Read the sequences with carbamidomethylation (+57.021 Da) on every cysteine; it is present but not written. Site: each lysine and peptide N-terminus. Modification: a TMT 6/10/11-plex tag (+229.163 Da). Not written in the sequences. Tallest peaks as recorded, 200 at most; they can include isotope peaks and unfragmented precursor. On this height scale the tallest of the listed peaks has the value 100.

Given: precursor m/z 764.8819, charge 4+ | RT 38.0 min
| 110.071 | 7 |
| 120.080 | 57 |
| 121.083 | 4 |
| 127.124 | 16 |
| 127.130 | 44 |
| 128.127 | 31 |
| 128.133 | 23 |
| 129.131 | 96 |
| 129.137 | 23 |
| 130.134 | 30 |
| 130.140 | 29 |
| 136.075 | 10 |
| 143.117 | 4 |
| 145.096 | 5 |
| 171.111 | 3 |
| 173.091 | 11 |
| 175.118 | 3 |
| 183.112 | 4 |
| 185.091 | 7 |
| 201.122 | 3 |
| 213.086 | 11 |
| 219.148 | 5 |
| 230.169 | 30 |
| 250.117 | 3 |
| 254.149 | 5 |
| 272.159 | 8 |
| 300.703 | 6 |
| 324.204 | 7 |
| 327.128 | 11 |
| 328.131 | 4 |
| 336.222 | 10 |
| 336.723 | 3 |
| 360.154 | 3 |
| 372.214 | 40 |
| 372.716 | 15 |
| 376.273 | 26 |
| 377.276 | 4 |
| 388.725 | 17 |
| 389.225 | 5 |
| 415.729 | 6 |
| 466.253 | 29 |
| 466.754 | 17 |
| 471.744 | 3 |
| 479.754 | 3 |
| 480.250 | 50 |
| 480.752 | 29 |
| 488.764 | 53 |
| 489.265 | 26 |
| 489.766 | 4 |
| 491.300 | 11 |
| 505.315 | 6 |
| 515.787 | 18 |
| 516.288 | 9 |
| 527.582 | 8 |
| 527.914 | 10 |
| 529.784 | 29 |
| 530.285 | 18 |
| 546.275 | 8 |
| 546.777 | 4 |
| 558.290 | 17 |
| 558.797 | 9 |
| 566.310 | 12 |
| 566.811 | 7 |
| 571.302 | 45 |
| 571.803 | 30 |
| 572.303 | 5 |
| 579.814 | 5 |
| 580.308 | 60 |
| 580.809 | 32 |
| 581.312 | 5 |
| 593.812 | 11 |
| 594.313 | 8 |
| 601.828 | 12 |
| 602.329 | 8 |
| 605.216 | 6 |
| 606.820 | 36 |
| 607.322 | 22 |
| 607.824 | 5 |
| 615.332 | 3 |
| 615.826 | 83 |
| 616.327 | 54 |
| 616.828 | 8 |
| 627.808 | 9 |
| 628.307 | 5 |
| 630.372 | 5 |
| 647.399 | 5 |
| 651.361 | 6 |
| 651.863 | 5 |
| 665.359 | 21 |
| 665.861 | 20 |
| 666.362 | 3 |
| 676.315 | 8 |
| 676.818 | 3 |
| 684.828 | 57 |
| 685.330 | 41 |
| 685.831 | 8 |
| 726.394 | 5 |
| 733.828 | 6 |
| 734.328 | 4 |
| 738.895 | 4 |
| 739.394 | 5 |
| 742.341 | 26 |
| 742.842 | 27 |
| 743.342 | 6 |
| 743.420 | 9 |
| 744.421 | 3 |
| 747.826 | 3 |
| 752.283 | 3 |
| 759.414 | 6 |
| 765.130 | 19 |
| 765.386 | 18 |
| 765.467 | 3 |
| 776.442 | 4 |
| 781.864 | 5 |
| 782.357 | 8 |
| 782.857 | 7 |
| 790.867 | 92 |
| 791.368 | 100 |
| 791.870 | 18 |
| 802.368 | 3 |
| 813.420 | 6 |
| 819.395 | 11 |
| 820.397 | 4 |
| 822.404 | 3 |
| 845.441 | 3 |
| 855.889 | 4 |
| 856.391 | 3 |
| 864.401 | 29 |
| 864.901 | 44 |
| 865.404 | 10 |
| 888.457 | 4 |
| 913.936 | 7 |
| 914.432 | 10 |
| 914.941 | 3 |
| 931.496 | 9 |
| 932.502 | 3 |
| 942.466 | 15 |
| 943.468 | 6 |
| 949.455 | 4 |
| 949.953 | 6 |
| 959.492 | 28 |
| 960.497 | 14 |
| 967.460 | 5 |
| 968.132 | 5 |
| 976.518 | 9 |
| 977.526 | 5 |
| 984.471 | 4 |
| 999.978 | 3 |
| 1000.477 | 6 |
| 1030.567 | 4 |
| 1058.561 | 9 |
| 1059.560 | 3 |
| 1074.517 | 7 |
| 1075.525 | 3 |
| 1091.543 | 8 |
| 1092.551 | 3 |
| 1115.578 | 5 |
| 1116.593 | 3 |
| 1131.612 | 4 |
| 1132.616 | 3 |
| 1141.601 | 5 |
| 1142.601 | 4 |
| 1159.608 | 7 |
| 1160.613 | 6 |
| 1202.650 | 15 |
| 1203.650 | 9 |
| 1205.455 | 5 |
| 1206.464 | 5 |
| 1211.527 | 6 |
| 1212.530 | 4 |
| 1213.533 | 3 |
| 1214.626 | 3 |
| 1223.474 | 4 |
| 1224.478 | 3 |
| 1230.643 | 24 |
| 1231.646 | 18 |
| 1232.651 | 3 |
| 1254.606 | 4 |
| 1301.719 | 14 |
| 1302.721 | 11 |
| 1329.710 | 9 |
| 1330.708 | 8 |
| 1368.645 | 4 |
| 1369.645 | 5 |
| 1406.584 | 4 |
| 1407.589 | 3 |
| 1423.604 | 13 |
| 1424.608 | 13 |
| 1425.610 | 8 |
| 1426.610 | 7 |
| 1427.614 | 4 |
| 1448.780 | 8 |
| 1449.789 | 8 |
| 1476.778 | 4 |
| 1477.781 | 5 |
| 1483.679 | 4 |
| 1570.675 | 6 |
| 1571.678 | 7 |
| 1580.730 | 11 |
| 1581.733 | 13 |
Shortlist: {"IREDSEVTAVFPDNYDAEERDK": "firm, 99%"}
Modifications: only the fixed ones
Mass error: -5.1 ppm
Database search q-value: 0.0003
Neutral mass: 3055.498 Da
Residues the ladder does not order: I1-D4, A17-E18
Annotation: 120.08 = imm. F | 121.08 = imm. F 13C | 127.12 = tag reporter | 127.13 = tag reporter | 128.13 = tag reporter | 128.13 = tag reporter | 129.13 = tag reporter | 129.14 = tag reporter | 130.13 = tag reporter | 130.14 = tag reporter | 136.08 = imm. Y | 143.12 = int. AV-CO | 145.10 = int. TA-CO | 171.11 = int. AV | 173.09 = int. TA | 183.11 = int. VT-H2O | 185.09 = int. PD-CO | 201.12 = int. VT | 213.09 = int. PD | 230.17 = tag ion | 254.15 = int. VTA-H2O | 272.16 = int. VTA | 324.20 = y3++ | 327.13 = int. PDN | 328.13 = int. PDN 13C | 360.15 = int. FPD | 372.21 = b4++ | 372.72 = b4++ 13C | 376.27 = y1 | 377.28 = y1 13C | 388.73 = y4++ | 389.23 = y4++ 13C | 415.73 = b5++ | 479.75 = y6-H2O++ | 480.25 = b6++ | 480.75 = b6++ 13C | 488.76 = y6++ | 489.27 = y6++ 13C | 489.77 = y6++ 13C2 | 491.30 = y2 | 527.58 = y11+++ | 527.91 = y11+++ 13C | 529.78 = b7++ | 530.29 = b7++ 13C | 546.28 = y7++ | 546.78 = y7++ 13C | 571.30 = b8-H2O++ | 571.80 = b8-H2O++ 13C | 572.30 = b8-H2O++ 13C2 | 580.31 = b8++ | 580.81 = b8++ 13C | 581.31 = b8++ 13C2 | 605.22 = int. PDNYD | 606.82 = b9-H2O++ | 607.32 = b9-H2O++ 13C | 607.82 = b9-H2O++ 13C2 | 615.83 = b9++ | 616.33 = b9++ 13C | 616.83 = b9++ 13C2 | 627.81 = y8++ | 628.31 = y8++ 13C | 630.37 = y3-NH3 | 647.40 = y3 | 665.36 = b10++ | 665.86 = b10++ 13C | 666.36 = b10++ 13C2 | 676.32 = y9-NH3++ | 676.82 = y9-NH3++ 13C | 684.83 = y9++ | 685.33 = y9++ 13C | 685.83 = y9++ 13C2 | 726.39 = b4-NH3 | 733.83 = y10-NH3++ | 734.33 = y10-NH3++ 13C | 738.90 = b11++ | 739.39 = b11++ 13C | 742.34 = y10++ | 742.84 = y10++ 13C | 743.34 = y10++ 13C2 | 743.42 = b4 | 744.42 = b4 13C | 759.41 = y4-NH3 | 776.44 = y4 | 781.86 = y11-H2O++ | 782.36 = y11-NH3++ | 782.86 = y11-NH3++ 13C | 790.87 = y11++ | 791.37 = y11++ 13C | 791.87 = y11++ 13C2 | 813.42 = b5-NH3 | 855.89 = y12-NH3++ | 856.39 = y12-NH3++ 13C | 864.40 = y12++ | 864.90 = y12++ 13C | 865.40 = y12++ 13C2 | 888.46 = y5-NH3 | 913.94 = y13++ | 914.43 = y13++ 13C | 914.94 = y13++ 13C2 | 931.50 = a6 | 932.50 = a6 13C | 942.47 = b6-NH3 | 943.47 = b6-NH3 13C | 949.46 = y14++ | 949.95 = y14++ 13C | 959.49 = b6 | 960.50 = b6 13C | 976.52 = y6 | 977.53 = y6 13C | 999.98 = y15++ | 1000.48 = y15++ 13C | 1030.57 = a7 | 1058.56 = b7 | 1059.56 = b7 13C | 1074.52 = y7-NH3 | 1075.53 = y7-NH3 13C | 1091.54 = y7 | 1092.55 = y7 13C | 1131.61 = a8 | 1132.62 = a8 13C | 1141.60 = b8-H2O | 1142.60 = b8-H2O 13C | 1159.61 = b8 | 1160.61 = b8 13C | 1202.65 = a9 | 1203.65 = a9 13C | 1230.64 = b9 | 1231.65 = b9 13C | 1232.65 = b9 13C2 | 1254.61 = y8 | 1301.72 = a10 | 1302.72 = a10 13C | 1329.71 = b10 | 1330.71 = b10 13C | 1368.65 = y9 | 1369.65 = y9 13C | 1448.78 = a11 | 1449.79 = a11 13C | 1476.78 = b11 | 1477.78 = b11 13C | 1483.68 = y10 | 1580.73 = y11 | 1581.73 = y11 13C

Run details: Digestion: trypsin. Precursor fragmentation: HCD.